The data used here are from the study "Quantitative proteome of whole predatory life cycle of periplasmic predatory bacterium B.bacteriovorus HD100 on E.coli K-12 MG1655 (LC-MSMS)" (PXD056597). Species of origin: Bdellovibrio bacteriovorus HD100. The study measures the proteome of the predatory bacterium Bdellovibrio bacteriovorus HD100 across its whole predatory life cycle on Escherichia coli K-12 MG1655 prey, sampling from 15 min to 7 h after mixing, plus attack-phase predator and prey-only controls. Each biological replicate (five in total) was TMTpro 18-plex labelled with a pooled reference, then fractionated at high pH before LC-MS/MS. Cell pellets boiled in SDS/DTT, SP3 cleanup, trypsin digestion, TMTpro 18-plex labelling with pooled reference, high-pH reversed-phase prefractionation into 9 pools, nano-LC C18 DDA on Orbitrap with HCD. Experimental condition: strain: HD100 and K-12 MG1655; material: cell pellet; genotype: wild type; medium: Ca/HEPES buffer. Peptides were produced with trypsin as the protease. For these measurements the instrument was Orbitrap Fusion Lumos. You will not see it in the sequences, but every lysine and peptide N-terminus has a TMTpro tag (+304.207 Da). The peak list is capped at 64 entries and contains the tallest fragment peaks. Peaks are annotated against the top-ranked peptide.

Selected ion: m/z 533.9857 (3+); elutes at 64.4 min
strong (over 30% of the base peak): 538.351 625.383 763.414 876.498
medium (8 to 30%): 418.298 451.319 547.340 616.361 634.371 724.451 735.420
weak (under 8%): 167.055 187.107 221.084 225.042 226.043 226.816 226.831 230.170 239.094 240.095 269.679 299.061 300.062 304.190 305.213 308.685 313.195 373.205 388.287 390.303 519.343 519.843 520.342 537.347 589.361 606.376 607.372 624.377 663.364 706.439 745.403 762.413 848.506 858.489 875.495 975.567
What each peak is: 451.319 = y1, 538.351 = y2, 269.679 = y2^2, 625.383 = y3, 313.195 = y3^2, 724.451 = y4, 418.298 = b1, 547.340 = b2, 634.371 = b3, 763.414 = b4, 876.498 = b5, 975.567 = b6, 520.342 = y2-18, 607.372 = y3-18, 304.190 = y3-18^2, 706.439 = y4-18, 616.361 = b3-18, 745.403 = b4-18, 858.489 = b5-18, 390.303 = a1, 519.343 = a2, 606.376 = a3, 735.420 = a4, 848.506 = a5, 187.107 = int. VS, 305.213 = intact tag
Leading candidate: IESELVSSK
Confidence: near certain, 99%
Chemical formula: C58[13C]14H124N12[15N]4O23 | Monoisotopic mass: 1598.9376 Da | Matched intensity: 84% | Species: Bdellovibrio bacteriovorus | Neutral mass: 1598.935 Da | Residues the ladder does not order: none